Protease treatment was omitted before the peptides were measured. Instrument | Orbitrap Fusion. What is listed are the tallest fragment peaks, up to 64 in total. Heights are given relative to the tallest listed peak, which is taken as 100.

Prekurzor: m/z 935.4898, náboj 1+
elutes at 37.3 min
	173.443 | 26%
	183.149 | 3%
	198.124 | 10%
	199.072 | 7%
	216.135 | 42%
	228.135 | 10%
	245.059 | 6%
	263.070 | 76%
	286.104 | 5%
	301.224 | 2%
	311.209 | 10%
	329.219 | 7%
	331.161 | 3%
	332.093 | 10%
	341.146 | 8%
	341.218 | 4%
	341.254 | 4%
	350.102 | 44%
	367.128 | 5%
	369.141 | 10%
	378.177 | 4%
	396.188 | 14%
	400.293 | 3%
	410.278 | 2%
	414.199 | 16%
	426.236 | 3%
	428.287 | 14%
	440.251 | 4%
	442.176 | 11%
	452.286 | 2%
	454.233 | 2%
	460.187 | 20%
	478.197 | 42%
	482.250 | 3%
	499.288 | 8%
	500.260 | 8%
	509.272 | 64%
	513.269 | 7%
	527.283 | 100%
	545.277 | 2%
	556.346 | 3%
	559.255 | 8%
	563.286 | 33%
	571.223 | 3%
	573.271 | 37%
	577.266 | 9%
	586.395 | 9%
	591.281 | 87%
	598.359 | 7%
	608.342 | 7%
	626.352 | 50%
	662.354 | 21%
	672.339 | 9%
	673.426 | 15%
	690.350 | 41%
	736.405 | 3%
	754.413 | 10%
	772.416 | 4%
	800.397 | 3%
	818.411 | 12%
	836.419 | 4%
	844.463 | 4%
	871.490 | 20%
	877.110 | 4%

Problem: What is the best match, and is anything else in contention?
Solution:
1. M[+15.9949]DSKIVQV 99%

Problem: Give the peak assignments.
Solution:
199.072: b2-CH4SO+
228.135: y2-H2O+
263.070: b2+
286.104: b3-CH4SO+
311.209: SKI-H2O internal
329.219: SKI internal
331.161: DSK internal
341.218: IVQ internal
341.254: KIV internal
350.102: b3+
414.199: b4-CH4SO+
428.287: SKIV internal
460.187: b4-H2O+
478.197: b4+
527.283: b5-CH4SO+
563.286: a5+
573.271: b5-H2O+
586.395: y5+
591.281: b5+
626.352: b6-CH4SO+
662.354: a6+
672.339: b6-H2O+
673.426: y6+
690.350: b6+
754.413: b7-CH4SO+
800.397: b7-H2O+
818.411: b7+
871.490: precursor-CH4SO+

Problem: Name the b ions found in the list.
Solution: b2, b3, b4, b5, b6 and b7.

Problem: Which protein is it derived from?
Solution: Importin subunit alpha-5 (KPNA1, P52294), residues 435 to 442; the same sequence is also encoded elsewhere (other genes: 2).